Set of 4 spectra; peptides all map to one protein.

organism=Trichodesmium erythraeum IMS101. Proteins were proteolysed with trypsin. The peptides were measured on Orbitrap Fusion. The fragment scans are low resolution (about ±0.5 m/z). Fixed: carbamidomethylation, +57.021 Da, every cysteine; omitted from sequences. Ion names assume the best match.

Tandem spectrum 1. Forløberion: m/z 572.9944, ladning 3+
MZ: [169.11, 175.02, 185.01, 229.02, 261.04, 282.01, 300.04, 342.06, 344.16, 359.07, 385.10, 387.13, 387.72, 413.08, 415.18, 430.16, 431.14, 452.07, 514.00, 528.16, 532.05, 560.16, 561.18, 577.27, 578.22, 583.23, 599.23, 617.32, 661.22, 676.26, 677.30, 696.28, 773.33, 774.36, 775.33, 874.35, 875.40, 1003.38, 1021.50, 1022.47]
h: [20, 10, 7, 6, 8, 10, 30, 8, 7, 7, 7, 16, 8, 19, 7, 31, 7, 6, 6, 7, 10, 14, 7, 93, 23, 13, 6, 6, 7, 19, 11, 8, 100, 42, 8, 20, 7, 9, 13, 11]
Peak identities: 175.02 is y1, 359.07 is y3, 430.16 is y4, 577.27 is y5, 676.26 is y6, 773.33 is y7, 387.13 is y7(2+), 874.35 is y8, 1021.50 is y9, 583.23 is b6, 696.28 is b7, 229.02 is y2-NH3, 342.06 is y3-NH3, 560.16 is y5-NH3, 413.08 is b8-H2O(2+) or y4-NH3, 431.14 is y4 13C, 561.18 is y5-NH3 13C, 578.22 is y5 13C, 677.30 is y6 13C, 774.36 is y7 13C, 875.40 is y8 13C
Hits:
- LGIPSDLFTPVFAIAR, 0.99

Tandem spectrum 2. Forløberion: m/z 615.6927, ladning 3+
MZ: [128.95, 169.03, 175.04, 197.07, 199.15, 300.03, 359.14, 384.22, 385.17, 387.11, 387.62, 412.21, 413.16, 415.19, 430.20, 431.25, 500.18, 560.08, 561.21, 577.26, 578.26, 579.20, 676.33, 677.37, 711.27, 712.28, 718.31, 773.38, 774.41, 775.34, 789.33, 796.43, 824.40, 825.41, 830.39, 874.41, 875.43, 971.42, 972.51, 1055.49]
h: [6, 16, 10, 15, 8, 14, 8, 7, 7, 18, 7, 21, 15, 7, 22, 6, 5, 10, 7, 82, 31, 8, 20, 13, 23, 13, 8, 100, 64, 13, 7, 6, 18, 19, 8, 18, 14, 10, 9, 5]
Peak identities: 175.04 is y1, 359.14 is y3, 430.20 is y4, 577.26 is y5, 676.33 is y6, 773.38 is y7, 387.11 is y7(2+), 874.41 is y8, 412.21 is b4, 711.27 is b7, 824.40 is b8, 971.42 is b9, 1055.49 is b10-NH3, 384.22 is a4, 796.43 is a8, 431.25 is y4 13C, 578.26 is y5 13C, 712.28 is b7 13C, 774.41 is y7 13C
Hits:
- KLGIPSDLFTPVFAIAR, 0.99

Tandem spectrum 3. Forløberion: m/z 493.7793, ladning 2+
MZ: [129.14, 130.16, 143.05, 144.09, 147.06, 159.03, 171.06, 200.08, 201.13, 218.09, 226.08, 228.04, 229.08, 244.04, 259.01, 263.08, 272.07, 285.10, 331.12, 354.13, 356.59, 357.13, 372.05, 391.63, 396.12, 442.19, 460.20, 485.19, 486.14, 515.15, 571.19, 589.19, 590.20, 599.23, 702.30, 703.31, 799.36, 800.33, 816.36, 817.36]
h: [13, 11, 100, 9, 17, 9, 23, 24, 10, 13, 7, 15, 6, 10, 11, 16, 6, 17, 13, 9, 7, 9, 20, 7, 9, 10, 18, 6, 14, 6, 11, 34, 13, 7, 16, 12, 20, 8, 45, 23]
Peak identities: 147.06 is y1, 218.09 is y2, 331.12 is y3, 460.20 is y4, 589.19 is y5, 702.30 is y6, 816.36 is y7, 171.06 is b2, 285.10 is b3, 200.08 is y2-H2O, 442.19 is y4-H2O, 571.19 is y5-H2O, 799.36 is y7-NH3, 143.05 is a2, 590.20 is y5 13C, 800.33 is y7-NH3 13C, 817.36 is y7 13C
Hits:
- GINIEELAK, 0.99

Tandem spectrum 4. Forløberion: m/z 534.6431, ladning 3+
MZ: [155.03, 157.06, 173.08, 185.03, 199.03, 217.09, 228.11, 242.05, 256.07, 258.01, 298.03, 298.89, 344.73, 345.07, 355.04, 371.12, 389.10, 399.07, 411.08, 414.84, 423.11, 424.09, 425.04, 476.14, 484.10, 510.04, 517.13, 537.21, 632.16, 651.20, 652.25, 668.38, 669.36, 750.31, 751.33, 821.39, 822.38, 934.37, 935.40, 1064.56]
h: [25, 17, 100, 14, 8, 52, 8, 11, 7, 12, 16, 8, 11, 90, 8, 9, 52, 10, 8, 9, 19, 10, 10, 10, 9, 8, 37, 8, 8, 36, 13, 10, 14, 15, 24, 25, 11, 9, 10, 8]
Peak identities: 423.11 is y3, 651.20 is y5, 750.31 is y6, 821.39 is y7, 934.37 is y8, 185.03 is b2, 298.03 is b3, 668.38 is b6, 476.14 is b9(2+), 258.01 is y2-H2O, 157.06 is a2, 652.25 is y5 13C, 822.38 is y7 13C
Hits:
- AIILQELAVDLFEK, 0.99

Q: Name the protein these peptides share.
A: Citrate synthase (Tery_1580, Q115G4).

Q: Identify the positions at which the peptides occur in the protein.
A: GINIEELAK (36-44), AIILQELAVDLFEK (273-286), KLGIPSDLFTPVFAIAR (326-342), LGIPSDLFTPVFAIAR (327-342).

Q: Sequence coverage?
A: Of the 383 residues in the protein, the peptides cover 40, or 10%.